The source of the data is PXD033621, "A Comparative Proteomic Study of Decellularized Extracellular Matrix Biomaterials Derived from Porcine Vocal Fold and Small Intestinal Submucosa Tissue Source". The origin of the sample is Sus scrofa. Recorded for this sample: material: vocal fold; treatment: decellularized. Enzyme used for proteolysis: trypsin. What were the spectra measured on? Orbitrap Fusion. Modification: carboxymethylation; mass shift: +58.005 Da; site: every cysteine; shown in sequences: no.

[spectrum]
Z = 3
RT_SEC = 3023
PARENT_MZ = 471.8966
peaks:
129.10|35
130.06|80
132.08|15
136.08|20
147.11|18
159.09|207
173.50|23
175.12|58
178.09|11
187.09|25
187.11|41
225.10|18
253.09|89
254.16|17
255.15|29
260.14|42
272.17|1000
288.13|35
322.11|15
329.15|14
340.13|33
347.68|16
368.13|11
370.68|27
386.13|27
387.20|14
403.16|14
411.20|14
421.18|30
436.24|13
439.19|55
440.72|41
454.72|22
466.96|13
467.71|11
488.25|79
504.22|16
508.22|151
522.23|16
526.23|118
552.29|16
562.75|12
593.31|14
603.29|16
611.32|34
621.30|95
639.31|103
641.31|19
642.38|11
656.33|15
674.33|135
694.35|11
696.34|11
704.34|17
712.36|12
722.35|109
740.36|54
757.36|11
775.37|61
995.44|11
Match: HDSVSLTWTDPR
Assignment confidence: 99%
Monoisotopic mass: 1412.6684 Da
Precursor mass error: -0.3 ppm
Cleavages seen: 10 of 11
Measured neutral mass: 1412.668 Da
Peaks accounted for: immonium W (159.09), y1 (175.12), internal SV (187.11), b2 (253.09), y2-H2O (254.16), y2-NH3 (255.15), internal TW-CO (260.14), y2 (272.17), internal TW (288.13), b3-H2O (322.11), y5-NH3^2+ (329.15), b3 (340.13), b7^2+ (370.68), y3 (387.20), internal WTD (403.16), a4 (411.20), b4-H2O (421.18), b4 (439.19), b8-H2O^2+ (454.72), y4 (488.25), b5-H2O (508.22), b5 (526.23), b10-H2O^2+ (562.75), a6 (611.32), b6-H2O (621.30), b6 (639.31), y5 (674.33), a7 (712.36), b7-H2O (722.35), b7 (740.36), y6-H2O (757.36), y6 (775.37)